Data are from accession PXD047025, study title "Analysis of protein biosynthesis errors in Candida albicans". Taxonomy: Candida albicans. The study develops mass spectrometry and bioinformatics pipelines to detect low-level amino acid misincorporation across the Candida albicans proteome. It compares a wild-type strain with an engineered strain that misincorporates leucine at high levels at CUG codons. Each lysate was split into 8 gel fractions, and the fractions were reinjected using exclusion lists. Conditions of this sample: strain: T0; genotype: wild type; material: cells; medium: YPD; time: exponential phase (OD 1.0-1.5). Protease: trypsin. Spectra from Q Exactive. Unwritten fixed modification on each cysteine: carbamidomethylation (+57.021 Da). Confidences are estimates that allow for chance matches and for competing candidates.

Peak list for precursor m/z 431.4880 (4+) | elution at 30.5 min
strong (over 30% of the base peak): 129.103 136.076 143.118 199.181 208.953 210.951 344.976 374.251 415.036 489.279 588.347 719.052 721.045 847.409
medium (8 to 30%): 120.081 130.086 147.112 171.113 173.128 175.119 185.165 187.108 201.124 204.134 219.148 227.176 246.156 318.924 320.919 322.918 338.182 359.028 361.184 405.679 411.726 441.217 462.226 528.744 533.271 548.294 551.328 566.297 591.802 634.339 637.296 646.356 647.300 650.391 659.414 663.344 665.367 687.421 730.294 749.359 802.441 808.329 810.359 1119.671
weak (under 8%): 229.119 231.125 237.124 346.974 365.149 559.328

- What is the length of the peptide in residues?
  Peptide length = 15 residues.

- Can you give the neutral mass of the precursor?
  1721.923 Da [(m/z − 1.00728) × 4].

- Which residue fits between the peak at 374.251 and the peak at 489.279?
  The observed gap, 115.028, agrees with the residue mass of aspartate (D), 115.027.

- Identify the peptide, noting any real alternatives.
  1. ILADKHGWDVVDARK - 99%

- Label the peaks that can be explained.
  129.103 y1-H2O | 130.086 y1-NH3 | 147.112 y1 | 199.181 a2 | 227.176 b2 | 374.251 y3 | 489.279 y4 | 588.347 y5 | 591.802 y10^2 | 687.421 y6 | 802.441 y7